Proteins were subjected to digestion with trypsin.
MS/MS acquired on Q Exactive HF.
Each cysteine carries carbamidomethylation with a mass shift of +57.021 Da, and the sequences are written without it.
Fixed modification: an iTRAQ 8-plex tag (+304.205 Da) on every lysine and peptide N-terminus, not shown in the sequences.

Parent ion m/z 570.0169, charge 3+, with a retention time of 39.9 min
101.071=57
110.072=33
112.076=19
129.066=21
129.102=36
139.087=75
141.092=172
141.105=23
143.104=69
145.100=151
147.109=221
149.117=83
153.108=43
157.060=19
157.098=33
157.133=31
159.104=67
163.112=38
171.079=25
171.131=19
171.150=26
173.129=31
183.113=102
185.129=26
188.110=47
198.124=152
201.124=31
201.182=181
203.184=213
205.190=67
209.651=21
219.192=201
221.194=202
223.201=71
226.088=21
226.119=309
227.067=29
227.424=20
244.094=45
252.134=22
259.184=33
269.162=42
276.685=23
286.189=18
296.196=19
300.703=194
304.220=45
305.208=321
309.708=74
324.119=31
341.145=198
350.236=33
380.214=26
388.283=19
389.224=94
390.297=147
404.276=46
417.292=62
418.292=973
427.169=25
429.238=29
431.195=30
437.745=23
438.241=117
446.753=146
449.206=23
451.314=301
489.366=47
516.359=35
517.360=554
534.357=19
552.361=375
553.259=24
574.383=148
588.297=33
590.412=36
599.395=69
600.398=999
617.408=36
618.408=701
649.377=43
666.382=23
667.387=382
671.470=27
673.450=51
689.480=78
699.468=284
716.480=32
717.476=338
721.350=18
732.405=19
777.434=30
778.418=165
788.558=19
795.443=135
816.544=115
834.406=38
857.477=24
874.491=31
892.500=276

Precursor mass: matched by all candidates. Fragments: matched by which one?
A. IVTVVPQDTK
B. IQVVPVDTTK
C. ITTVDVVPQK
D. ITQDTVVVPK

Candidate A.

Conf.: almost certain
Peak assignments: 451.314 is y1; 552.361 is y2; 276.685 is y2^2; 667.387 is y3; 795.443 is y4; 892.500 is y5; 446.753 is y5^2; 418.292 is b1; 517.360 is b2; 618.408 is b3; 717.476 is b4; 816.544 is b5; 534.357 is y2-H2O; 649.377 is y3-H2O; 777.434 is y4-H2O; 778.418 is y4-NH3; 389.224 is y4-H2O^2; 874.491 is y5-H2O; 437.745 is y5-H2O^2; 438.241 is y5-NH3^2; 600.398 is b3-H2O; 699.468 is b4-H2O; 390.297 is a1; 489.366 is a2; 590.412 is a3; 689.480 is a4; 198.124 is int(PQ-CO); 226.119 is int(PQ); 296.196 is int(VVP); 341.145 is int(PQD); 101.071 is Q immonium; 305.208 is tag ion